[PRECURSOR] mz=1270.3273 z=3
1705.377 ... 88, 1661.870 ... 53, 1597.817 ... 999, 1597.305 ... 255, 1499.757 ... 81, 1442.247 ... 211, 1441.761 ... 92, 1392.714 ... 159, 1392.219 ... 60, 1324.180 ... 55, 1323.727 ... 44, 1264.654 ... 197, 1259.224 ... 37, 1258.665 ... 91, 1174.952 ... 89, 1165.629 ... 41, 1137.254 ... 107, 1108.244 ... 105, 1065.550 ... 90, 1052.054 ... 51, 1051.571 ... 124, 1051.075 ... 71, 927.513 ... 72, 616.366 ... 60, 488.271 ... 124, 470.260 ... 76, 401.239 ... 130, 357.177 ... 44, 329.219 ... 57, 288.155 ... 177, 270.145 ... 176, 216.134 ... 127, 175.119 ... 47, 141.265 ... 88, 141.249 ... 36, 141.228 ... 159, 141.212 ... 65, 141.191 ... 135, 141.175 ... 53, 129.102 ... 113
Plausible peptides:
1. SSILSKPVDVHMGELDELSSSRPLEIPEQFSIIR [55%]
2. anything else [45%]
Labelled peaks: {"y1": 175.12, "y18(2+)": 1051.08, "y28(2+)": 1597.31, "b3": 288.16, "b4": 401.24, "b5": 488.27, "b6": 616.37, "b9": 927.51, "b3-18": 270.15, "b5-18": 470.26, "parent-17(3+)": 1264.65, "int LSK": 329.22, "y18(2+) isotope": 1051.57}

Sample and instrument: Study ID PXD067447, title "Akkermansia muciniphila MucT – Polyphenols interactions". The biological source of the sample is Akkermansia muciniphila ATCC BAA-835. Sample details: strain: MucT (ATCC BAA-835); material: cells; medium: basal medium; treatment: vehicle control; time: 21 h. The protease here was trypsin. The peptide ions were fragmented by HCD; the mass spectrometer was Orbitrap Exploris 480.